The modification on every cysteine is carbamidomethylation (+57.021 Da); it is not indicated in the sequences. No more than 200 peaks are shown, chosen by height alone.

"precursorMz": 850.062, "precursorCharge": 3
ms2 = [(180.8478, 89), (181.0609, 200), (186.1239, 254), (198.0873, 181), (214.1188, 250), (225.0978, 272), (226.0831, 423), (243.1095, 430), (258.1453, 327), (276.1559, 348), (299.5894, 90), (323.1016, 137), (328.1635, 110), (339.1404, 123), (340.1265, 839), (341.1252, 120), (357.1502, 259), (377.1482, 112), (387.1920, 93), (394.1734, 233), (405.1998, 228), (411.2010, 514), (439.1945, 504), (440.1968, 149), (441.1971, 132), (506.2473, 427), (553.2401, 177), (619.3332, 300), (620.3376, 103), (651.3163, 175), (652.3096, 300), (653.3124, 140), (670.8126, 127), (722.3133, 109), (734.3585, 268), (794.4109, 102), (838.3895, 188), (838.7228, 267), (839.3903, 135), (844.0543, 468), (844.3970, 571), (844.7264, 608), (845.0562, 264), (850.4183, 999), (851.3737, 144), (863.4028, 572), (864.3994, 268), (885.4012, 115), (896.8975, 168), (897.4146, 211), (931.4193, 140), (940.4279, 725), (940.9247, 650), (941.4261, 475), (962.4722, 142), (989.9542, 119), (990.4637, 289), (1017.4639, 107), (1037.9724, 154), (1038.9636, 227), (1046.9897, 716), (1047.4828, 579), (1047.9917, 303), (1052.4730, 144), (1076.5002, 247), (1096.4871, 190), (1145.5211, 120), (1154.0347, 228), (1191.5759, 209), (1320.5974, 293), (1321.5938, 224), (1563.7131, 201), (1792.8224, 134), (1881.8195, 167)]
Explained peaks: internal NV-CO = 186.1239, internal NV = 214.1188, b2-H2O = 225.0978, b2-NH3 = 226.0831, b2 = 243.1095, y2-H2O = 258.1453, y2 = 276.1559, internal NNV = 328.1635, b3-H2O = 339.1404, b3-NH3 = 340.1265, b3 = 357.1502, y3-H2O = 387.1920, y3 = 405.1998, b4-NH3 = 439.1945, b4-NH3 13C = 440.1968, y4 = 506.2473, b5-NH3 = 553.2401, y5 = 619.3332, y5 13C = 620.3376, b6-H2O = 651.3163, b6-NH3 = 652.3096, b6-NH3 13C = 653.3124, b12-NH3²⁺ = 670.8126, y6 = 734.3585, p-H2O³⁺ = 844.0543, y7 = 863.4028, y7 13C = 864.3994, y15²⁺ = 896.8975, y16-H2O²⁺ = 931.4193, y16²⁺ = 940.4279, y16²⁺ 13C = 940.9247, y16²⁺ 13C2 = 941.4261, y8 = 962.4722, y17²⁺ = 989.9542, y18-H2O²⁺ = 1037.9724, y18²⁺ = 1046.9897, y18²⁺ 13C = 1047.4828, y18²⁺ 13C2 = 1047.9917, y9 = 1076.5002, y11 = 1320.5974, y11 13C = 1321.5938, y13 = 1563.7131, y15 = 1792.8224
Ranked matches:
- QNNVNVSTQDKEDNVEDLTEEK	0.99
Modifications: none
Chemical formula: C102H166N30O46
Monoisotopic mass: 2547.1572 Da
Bond coverage: 16 of 21
Residues the ladder does not order: Q1-N2, T8-Q9, D10-K11, E12-D13, E21-K22

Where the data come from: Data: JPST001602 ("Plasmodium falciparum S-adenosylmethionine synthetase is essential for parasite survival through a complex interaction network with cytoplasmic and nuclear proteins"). The sample: organism: Plasmodium falciparum; strain: NF54; extract: streptavidin pull-down of biotinylated proteins; method: nanoLC-MS/MS Orbitrap Exploris 480 DDA positive mode. Digestion enzyme: trypsin. Fragmentation was carried out by HCD.